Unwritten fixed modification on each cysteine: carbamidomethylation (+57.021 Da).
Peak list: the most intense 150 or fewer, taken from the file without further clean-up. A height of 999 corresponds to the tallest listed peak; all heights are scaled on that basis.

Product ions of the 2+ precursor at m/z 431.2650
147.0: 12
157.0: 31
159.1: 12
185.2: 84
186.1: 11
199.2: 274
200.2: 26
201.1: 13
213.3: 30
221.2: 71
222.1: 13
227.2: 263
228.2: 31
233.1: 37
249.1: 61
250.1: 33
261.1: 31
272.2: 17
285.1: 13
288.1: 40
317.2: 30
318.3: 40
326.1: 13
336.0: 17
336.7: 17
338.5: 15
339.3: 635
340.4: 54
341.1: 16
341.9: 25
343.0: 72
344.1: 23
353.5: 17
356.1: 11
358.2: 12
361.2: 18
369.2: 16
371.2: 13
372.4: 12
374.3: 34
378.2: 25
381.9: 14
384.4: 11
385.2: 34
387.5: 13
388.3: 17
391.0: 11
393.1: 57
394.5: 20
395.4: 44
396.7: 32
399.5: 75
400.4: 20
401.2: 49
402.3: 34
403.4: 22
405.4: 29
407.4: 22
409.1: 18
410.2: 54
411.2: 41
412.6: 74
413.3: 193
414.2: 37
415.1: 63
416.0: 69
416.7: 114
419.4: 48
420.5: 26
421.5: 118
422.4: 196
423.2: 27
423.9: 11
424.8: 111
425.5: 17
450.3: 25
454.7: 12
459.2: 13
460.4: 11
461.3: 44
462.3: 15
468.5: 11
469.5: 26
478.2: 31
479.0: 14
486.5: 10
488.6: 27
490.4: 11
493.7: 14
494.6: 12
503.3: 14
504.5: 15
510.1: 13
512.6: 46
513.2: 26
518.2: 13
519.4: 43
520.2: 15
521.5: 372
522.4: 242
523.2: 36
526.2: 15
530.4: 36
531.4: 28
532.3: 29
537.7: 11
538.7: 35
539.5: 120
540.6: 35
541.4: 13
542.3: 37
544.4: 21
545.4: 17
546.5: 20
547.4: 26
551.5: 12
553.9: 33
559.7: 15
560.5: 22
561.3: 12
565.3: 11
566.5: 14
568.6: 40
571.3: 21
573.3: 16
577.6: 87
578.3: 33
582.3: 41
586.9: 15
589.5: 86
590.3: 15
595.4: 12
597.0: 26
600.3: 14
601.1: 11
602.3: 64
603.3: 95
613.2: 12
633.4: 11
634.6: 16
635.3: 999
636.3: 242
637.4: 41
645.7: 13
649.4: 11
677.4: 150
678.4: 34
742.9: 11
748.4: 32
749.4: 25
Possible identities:
* LLLEVM[Oxidation]K (fairly confident)
Modifications: oxidation on M6
Chemical formula: C39H72N8O11S
Monoisotopic mass: 860.5041 Da
Precursor error: +13.1 ppm
Bond coverage: 3 of 6
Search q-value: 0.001
Residues the ladder does not order: L3-E4, V5-K7
Fragment ions: [(635.3, "y5"), (199.2, "a2"), (227.2, "b2"), (636.3, "y5 13C"), (422.4, "p-H2O 2+"), (393.1, "y3"), (748.4, "y6")]

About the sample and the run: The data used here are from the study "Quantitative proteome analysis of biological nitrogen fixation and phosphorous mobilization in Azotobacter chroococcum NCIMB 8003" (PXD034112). Recorded for this sample: organism: Azotobacter chroococcum; strain: NCIMB 8003; material: cells. Enzyme used for proteolysis: trypsin. Spectra were recorded on Orbitrap Fusion using CID fragmentation. Expect fragment mass errors of up to 0.5 m/z.